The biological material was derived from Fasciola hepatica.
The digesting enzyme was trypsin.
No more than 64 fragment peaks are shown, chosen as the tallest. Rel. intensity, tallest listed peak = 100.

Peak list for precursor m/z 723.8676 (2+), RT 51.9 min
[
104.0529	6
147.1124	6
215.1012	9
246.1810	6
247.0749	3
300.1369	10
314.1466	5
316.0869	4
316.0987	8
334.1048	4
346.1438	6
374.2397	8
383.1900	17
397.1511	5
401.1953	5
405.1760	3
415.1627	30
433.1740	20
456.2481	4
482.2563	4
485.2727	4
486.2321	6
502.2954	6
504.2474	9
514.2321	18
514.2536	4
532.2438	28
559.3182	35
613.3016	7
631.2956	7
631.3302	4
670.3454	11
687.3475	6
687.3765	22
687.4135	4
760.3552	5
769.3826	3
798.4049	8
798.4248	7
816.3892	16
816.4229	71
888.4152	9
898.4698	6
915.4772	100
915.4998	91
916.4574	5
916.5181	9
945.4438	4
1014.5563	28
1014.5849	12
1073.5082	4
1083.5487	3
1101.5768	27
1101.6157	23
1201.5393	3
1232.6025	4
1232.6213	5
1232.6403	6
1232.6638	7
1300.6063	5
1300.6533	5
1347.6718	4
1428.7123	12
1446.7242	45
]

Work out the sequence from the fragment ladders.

A precursor at m/z 723.8676 with charge 2+ means a neutral mass of 1445.721 Da.

y series, reading in from the C-terminus, initial value water plus a proton (19.018):
y1 147.1124: +128.0946 = K
y2 246.1810: +99.0686 = V
y3 374.2397: +128.0587 = Q
y4 502.2954: +128.0557 = Q
y5 559.3182: +57.0228 = G
y6 687.3765: +128.0583 = Q
y7 816.4229: +129.0464 = E
y8 915.4998: +99.0769 = V
y9 1014.5563: +99.0565 = V
y10 1101.5768: +87.0205 = S
y11 1232.6213: +131.0445 = M
How far from the last y ion to MH+? 214.11 = a gap that may be D + V (this step gives no order)

Stepping through the b ions from the N-terminus, beginning from a proton (1.007):
b2 215.1012: +214.0939 = a gap that may be D + V (this step gives no order)
b3 346.1438: +131.0426 = M
b4 433.1740: +87.0302 = S
b5 532.2438: +99.0698 = V
b7 760.3552: +228.1114 = a gap that may be D + L/I, or E + V, or M + P (this step gives no order)
b8 888.4152: +128.0600 = Q
b9 945.4438: +57.0286 = G
b10 1073.5082: +128.0644 = Q
Delta (MH+ - H2O - last b): 355.21 = a stretch that the mass alone does not identify

From these steps alone: <214.0939>MSVVEQGQQVK.

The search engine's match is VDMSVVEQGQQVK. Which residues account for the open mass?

VD accounts for the 214.0939 gap (calc. 214.095).
The peptide's calculated mass is 1445.718 Da.

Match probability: 0.99
Peak assignments: 104.0529 -> imm(M) | 147.1124 -> y1 | 215.1012 -> b2 | 246.1810 -> y2 | 247.0749 -> int. DM | 314.1466 -> int. QGQ | 334.1048 -> int. DMS | 346.1438 -> b3 | 374.2397 -> y3 | 415.1627 -> b4-H2O | 433.1740 -> b4 | 456.2481 -> int. VVEQ | 485.2727 -> y4-NH3 | 502.2954 -> y4 | 504.2474 -> a5 | 514.2321 -> b5-H2O | 532.2438 -> b5 | 559.3182 -> y5 | 613.3016 -> b6-H2O | 670.3454 -> y6-NH3 | 687.3765 -> y6 | 760.3552 -> b7 | 798.4049 -> y7-H2O | 816.4229 -> y7 | 888.4152 -> b8 | 898.4698 -> y8-NH3 | 915.4998 -> y8 | 945.4438 -> b9 | 1014.5563 -> y9 | 1073.5082 -> b10 | 1101.5768 -> y10 | 1201.5393 -> b11 | 1232.6213 -> y11 | 1300.6063 -> b12 | 1347.6718 -> y12 | 1446.7242 -> precursor